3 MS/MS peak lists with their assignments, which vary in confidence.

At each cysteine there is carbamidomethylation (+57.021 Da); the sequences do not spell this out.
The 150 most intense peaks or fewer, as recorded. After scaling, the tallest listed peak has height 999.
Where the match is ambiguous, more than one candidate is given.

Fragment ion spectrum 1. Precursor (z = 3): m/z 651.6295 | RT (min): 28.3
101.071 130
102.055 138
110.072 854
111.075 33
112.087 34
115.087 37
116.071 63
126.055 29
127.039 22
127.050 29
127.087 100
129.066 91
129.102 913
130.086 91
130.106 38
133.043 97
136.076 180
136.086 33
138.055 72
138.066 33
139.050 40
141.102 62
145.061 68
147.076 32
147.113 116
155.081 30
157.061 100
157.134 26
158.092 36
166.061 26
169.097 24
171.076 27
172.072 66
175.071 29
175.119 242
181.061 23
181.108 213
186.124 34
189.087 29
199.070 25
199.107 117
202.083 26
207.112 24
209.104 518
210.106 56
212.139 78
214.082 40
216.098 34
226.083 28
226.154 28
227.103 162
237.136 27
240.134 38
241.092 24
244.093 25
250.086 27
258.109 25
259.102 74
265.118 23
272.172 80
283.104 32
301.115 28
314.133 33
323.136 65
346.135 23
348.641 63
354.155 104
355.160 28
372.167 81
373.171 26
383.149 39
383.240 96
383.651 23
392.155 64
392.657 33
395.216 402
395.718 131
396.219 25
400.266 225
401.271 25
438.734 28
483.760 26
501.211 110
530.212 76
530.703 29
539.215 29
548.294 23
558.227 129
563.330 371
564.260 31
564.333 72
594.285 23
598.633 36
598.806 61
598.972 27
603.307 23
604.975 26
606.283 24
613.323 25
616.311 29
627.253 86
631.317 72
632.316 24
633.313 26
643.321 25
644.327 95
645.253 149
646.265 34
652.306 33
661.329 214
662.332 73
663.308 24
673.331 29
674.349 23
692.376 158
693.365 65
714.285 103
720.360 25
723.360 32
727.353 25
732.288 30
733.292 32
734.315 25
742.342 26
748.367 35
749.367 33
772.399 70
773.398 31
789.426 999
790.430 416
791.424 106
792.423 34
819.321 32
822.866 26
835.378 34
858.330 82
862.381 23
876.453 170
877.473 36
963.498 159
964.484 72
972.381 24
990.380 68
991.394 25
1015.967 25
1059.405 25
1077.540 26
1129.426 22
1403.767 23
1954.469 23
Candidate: HAYEGSSSGNSSPEYPRK (confidence 99%)
Formula: C82H121N25O31
Organism: Homo sapiens
Residues the ladder does not order: H1-A2, P16-R17
Matched peaks: 102.055 -> Imm-E, 110.072 -> Imm-H, 111.075 -> Imm-H iso1, 112.087 -> Imm-R-NH3, 127.050 -> internal GS-H2O, 129.102 -> y1-H2O, 130.086 -> y1-NH3, 130.106 -> y1-H2O iso1, 136.076 -> Imm-Y, 145.061 -> internal GS, 147.076 -> internal SS-CO, 147.113 -> y1, 157.061 -> internal SS-H2O, 172.072 -> internal GN, 175.071 -> internal SS, 181.108 -> a2, 199.107 -> internal PE-CO, 202.083 -> internal NS, 209.104 -> b2, 210.106 -> b2 iso1, 227.103 -> internal PE, 241.092 -> internal SGN-H2O, 259.102 -> internal SGN, 314.133 -> b6-H2O++, 323.136 -> b6++, 346.135 -> internal SSGN, 354.155 -> b3-H2O, 355.160 -> b3-H2O iso1, 372.167 -> b3, 373.171 -> b3 iso1, 383.240 -> y3-NH3, 395.216 -> y6++, 395.718 -> y6++ iso1, 396.219 -> y6++ iso2, 400.266 -> y3, 401.271 -> y3 iso1, 438.734 -> y7++, 501.211 -> b4, 530.212 -> b11-H2O++, 530.703 -> b11-NH3++, 539.215 -> b11++, 558.227 -> b5, 563.330 -> y4, 564.333 -> y4 iso1, 627.253 -> b6-H2O, 643.321 -> internal PEYPR, 645.253 -> b6, 674.349 -> y5-H2O, 692.376 -> y5, 714.285 -> b7-H2O, 732.288 -> b7, 772.399 -> y6-NH3, 773.398 -> y6-NH3 iso1, 789.426 -> y6, 790.430 -> y6 iso1, 819.321 -> b8, 858.330 -> b9-H2O, 876.453 -> y7, 963.498 -> y8, 972.381 -> b10-H2O, 990.380 -> b10, 1059.405 -> b11-H2O, 1077.540 -> y9

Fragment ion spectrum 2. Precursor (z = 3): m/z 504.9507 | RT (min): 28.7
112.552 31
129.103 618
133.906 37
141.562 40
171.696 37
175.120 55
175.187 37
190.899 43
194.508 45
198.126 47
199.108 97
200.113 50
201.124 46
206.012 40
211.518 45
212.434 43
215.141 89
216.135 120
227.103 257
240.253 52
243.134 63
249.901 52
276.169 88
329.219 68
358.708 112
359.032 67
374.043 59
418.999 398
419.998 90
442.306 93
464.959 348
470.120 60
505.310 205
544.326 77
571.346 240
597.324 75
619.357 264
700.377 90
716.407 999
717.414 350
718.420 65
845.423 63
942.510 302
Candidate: LSKLEPEPNTKTR (confidence 99%)
Formula: C65H113N19O22
Organism: Homo sapiens
Residues the ladder does not order: P6-E7, N9-K11
Matched peaks: 175.120 -> y1, 198.126 -> internal SK-H2O, 199.108 -> internal EP-CO, 201.124 -> b2, 215.141 -> internal LE-CO, 216.135 -> internal SK, 227.103 -> internal EP, 243.134 -> internal LE, 276.169 -> y2, 329.219 -> b3, 358.708 -> y6++, 442.306 -> b4, 571.346 -> b5, 619.357 -> y5, 700.377 -> y12++, 716.407 -> y6, 717.414 -> y6 iso1, 718.420 -> y6 iso2, 942.510 -> y8

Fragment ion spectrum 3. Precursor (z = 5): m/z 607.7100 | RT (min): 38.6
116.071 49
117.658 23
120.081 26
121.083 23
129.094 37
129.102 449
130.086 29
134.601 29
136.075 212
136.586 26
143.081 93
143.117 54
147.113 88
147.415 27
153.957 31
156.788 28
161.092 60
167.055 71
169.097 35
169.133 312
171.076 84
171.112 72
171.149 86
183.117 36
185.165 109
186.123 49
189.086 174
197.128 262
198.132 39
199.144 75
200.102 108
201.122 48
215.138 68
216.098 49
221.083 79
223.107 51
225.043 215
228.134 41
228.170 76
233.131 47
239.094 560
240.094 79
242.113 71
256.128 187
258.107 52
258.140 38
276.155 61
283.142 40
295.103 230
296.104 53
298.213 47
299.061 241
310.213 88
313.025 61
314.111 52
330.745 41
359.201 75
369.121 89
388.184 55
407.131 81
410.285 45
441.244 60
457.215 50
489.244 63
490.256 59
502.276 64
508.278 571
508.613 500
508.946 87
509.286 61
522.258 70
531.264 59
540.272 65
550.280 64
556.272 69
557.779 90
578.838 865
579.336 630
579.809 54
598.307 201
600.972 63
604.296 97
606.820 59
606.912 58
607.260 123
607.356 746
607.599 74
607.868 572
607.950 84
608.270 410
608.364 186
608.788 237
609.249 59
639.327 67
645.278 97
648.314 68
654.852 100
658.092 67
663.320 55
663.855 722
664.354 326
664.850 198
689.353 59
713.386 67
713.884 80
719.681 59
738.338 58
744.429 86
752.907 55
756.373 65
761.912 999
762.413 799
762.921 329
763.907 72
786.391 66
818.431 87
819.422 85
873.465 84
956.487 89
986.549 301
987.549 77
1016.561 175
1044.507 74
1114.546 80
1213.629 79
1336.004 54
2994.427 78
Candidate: STAQQELDGKPASPTPVIVASHTANKEEK selected as M+1 (confidence 80%); alternatively STAQQ(deam)ELDGKPASPTPVIVASHTANKEEK (confidence 10%)
Organism: Homo sapiens
Matched peaks for the first candidate: 129.102 -> y1-H2O, 130.086 -> y1-NH3, 147.113 -> y1, 161.092 -> a2, 171.076 -> b2-H2O, 189.086 -> b2, 242.113 -> b3-H2O, 256.128 -> internal PAS, 258.140 -> y2-H2O, 276.155 -> y2, 310.213 -> internal PVI, 388.184 -> b4, 508.278 -> y14+++, 508.613 -> y14+++ iso1, 508.946 -> y14+++ iso2, 522.258 -> y9++, 557.779 -> y10++, 598.307 -> y11-H2O++, 645.278 -> b6, 648.314 -> b13-H2O++, 654.852 -> y12-H2O++, 663.855 -> y12++, 664.354 -> y12++ iso1, 664.850 -> y12++ iso2, 713.386 -> y13++, 713.884 -> y13++ iso1, 752.907 -> y14-H2O++, 756.373 -> b15++, 761.912 -> y14++, 762.413 -> y14++ iso1, 762.921 -> y14++ iso2, 819.422 -> y7, 956.487 -> y8, 1114.546 -> y10, 1213.629 -> y11

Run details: Organism(s): Homo sapiens. Enzyme used for proteolysis: trypsin. Fragmentation method: HCD.